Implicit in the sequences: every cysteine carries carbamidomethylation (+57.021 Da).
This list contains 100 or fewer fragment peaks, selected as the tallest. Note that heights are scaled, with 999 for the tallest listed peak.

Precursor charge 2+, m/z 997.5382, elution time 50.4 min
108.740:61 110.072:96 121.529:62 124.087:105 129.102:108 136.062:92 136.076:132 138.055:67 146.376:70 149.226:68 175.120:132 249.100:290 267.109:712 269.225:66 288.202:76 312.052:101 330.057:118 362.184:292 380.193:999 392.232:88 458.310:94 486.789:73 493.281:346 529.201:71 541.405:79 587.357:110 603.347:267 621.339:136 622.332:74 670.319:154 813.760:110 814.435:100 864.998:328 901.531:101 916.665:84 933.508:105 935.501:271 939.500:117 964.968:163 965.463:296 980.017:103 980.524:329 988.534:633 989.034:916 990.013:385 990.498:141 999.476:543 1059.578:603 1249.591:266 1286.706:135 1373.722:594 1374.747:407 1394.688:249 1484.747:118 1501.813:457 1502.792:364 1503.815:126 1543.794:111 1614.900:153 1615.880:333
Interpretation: EHLLQSNIGTGEKELGLR [0.99]
Modified residues: none | Chemical formula: C85H144N26O29 | Intensity explained: 52% | Protein match: E3 ubiquitin-protein ligase BRE1A (RNF20, Q5VTR2) | Protein positions: 809-826 | Taxon: Homo sapiens | Observed mass: 1993.062 Da | Residues whose order the peaks leave open: E1-H2, N7-I8, G9-K13, L15-G16
Peak identities:
* 110.072 = immonium H
* 175.120 = y1
* 249.100 = b2-H2O
* 267.109 = b2
* 288.202 = y2
* 362.184 = b3-H2O
* 380.193 = b3
* 458.310 = y4
* 493.281 = b4
* 587.357 = y5
* 621.339 = b5
* 935.501 = b8
* 988.534 = p-H2O²⁺
* 989.034 = p-NH3²⁺
* 1059.578 = y10
* 1286.706 = y12
* 1373.722 = y13
* 1484.747 = y14-NH3
* 1501.813 = y14
* 1614.900 = y15

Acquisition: Source species: Homo sapiens. The sample: extract: whole proteome; method: triplex SILAC (light/medium/heavy), basic reversed-phase fractionation, Q Exactive; silac mix: light DMSO, medium lenalidomide 1 uM, heavy lenalidomide 10 uM; fraction: 03. The proteins had been digested by trypsin. Fragmentation | HCD.